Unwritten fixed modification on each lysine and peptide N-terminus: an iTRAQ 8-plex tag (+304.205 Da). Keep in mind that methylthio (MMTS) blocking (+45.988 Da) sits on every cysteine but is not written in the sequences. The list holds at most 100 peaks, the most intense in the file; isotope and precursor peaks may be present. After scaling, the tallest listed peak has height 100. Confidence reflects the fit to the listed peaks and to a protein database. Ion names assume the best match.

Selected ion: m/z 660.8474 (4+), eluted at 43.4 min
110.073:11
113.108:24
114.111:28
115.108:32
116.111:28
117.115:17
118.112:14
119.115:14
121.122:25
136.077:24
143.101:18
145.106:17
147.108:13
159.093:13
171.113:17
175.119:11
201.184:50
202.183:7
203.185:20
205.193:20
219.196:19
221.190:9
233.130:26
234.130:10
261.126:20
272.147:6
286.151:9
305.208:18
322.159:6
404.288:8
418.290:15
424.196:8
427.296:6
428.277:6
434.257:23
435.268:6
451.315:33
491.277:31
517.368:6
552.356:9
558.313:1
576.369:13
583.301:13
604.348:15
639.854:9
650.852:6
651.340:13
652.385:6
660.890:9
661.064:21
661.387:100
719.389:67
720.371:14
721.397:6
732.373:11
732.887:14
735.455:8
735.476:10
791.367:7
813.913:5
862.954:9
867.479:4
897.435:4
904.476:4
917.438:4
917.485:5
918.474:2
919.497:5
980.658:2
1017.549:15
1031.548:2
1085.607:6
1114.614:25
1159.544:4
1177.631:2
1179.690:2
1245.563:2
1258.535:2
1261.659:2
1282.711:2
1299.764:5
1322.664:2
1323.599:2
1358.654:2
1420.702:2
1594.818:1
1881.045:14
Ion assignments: [(113.108, "tag reporter"), (114.111, "tag reporter"), (115.108, "tag reporter"), (116.111, "tag reporter"), (117.115, "tag reporter"), (118.112, "tag reporter"), (119.115, "tag reporter"), (121.122, "tag reporter"), (136.077, "imm. Y"), (159.093, "imm. W"), (434.257, "b1"), (451.315, "y1"), (491.277, "b2"), (576.369, "a3"), (604.348, "b3"), (650.852, "y7 2+"), (719.389, "b4"), (732.373, "y8 2+"), (735.476, "y3"), (813.913, "y9 2+"), (917.485, "b6"), (1114.614, "y6"), (1322.664, "b9-H2O")]
Possible sequences:
#1 EGIDPTPYYWYTDQRK: 99%
Mods: only the fixed ones
Calculated mass: 2639.3481 Da
Mass error: +4.7 ppm
Share of listed intensity explained: 40%
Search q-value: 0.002
Source protein: Asparagine--tRNA ligase, cytoplasmic (NARS1, O43776)
Protein's organism: Homo sapiens
Observed mass: 2639.360 Da

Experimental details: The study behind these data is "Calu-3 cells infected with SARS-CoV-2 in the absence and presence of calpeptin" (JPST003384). The sample derives from Homo sapiens. The sample: strain: Calu-3; material: cells. Protein cleavage by trypsin. Instrument used: TripleTOF 5600.